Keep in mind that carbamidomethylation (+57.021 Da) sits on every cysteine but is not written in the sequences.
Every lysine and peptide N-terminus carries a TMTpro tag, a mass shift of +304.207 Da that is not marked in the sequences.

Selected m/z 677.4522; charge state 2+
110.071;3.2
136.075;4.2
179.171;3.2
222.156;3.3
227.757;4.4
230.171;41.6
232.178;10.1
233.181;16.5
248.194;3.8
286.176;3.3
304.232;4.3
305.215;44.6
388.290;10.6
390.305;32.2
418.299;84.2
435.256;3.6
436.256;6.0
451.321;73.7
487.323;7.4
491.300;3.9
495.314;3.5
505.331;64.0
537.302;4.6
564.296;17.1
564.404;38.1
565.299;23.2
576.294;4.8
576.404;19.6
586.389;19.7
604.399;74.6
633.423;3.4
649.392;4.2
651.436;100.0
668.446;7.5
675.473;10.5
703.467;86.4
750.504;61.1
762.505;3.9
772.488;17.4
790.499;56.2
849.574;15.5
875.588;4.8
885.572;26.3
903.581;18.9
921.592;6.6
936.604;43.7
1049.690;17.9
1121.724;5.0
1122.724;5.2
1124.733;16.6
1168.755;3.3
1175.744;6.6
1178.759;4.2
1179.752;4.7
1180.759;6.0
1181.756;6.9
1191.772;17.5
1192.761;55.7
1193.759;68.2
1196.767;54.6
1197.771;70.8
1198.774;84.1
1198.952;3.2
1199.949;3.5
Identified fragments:
| m/z | ion |
|---|---|
| 451.321 | y1 +K |
| 564.404 | y2 +L |
| 651.436 | y3 +S |
| 750.504 | y4 +V |
| 849.574 | y5 +V |
| 936.604 | y6 +S |
| 418.299 | b1 +L |
| 505.331 | b2 +S |
| 604.399 | b3 +V |
| 703.467 | b4 +V |
| 790.499 | b5 +S |
| 903.581 | b6 +L |
| 633.423 | y3-H2O |
| 487.323 | b2-H2O |
| 586.389 | b3-H2O |
| 772.488 | b5-H2O |
| 885.572 | b6-H2O |
| 390.305 | a1 |
| 576.404 | a3 |
| 675.473 | a4 |
| 762.505 | a5 |
| 875.588 | a6 |
| 668.446 | p-H2O^2+ |
| 286.176 | SVV internal |
| 305.215 | cleaved tag |
Peptide: LSVVSLK [99%]
Modifications: only the fixed ones; Monoisotopic mass: 1352.8888 Da; Precursor mass error: +0.7 ppm; Intensity explained: 60%; Cleavages seen: 6 of 6; Protein match: Kinetochore protein Nuf2 (NUF2, Q9BZD4); Species: Homo sapiens

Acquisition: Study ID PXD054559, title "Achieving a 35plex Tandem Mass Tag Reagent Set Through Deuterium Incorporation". Sample source (organism): Homo sapiens. Recorded for this sample: material: cells. Digestion of the proteins employed trypsin. Fragmentation method: HCD.